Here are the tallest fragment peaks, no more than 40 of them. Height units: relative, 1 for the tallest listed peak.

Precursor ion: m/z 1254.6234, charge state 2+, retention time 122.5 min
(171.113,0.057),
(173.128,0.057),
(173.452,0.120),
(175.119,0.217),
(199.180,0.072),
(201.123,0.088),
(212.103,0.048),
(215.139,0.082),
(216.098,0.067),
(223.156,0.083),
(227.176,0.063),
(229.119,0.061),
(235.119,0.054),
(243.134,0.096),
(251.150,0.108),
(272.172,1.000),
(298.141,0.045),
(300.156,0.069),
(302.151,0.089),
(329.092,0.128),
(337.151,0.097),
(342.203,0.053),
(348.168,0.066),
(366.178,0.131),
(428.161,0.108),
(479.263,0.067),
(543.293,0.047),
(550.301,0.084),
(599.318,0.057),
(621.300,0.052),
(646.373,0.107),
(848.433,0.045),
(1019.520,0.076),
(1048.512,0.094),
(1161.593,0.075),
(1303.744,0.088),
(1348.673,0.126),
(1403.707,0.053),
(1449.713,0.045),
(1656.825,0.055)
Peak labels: {"y2": 272.17, "y1": 175.12, "b3": 366.18, "b2": 251.15, "internal SL": 201.12, "b5": 550.30, "a2": 223.16, "internal LT": 215.14, "y9": 1019.52, "internal II-28": 199.18, "internal DIA": 300.16, "b4": 479.26, "b3-18": 348.17, "internal II": 227.18, "internal LD": 229.12, "internal SL-28": 173.13, "internal GL": 171.11, "internal LDI": 342.20, "y5": 621.30}
Best match: HLDIAASLTMEGLHGIIDAYDPR
How sure: very likely, 90%
Chemical formula: C110H174N30O35S
Monoisotopic mass: 2507.2479 Da
Protein's organism: Fusobacterium nucleatum
Measured neutral mass: 2507.232 Da
Residues whose order the peaks leave open: H1-L2, A6-H14, G15-D18, A19-D21

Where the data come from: Sample from Fusobacterium nucleatum subsp. nucleatum ATCC 23726. Sample details: strain: ATCC 23726; material: cells; genome: NZ_CP028109.1. Protein cleavage by trypsin. Run on Orbitrap Fusion, fragmented with HCD.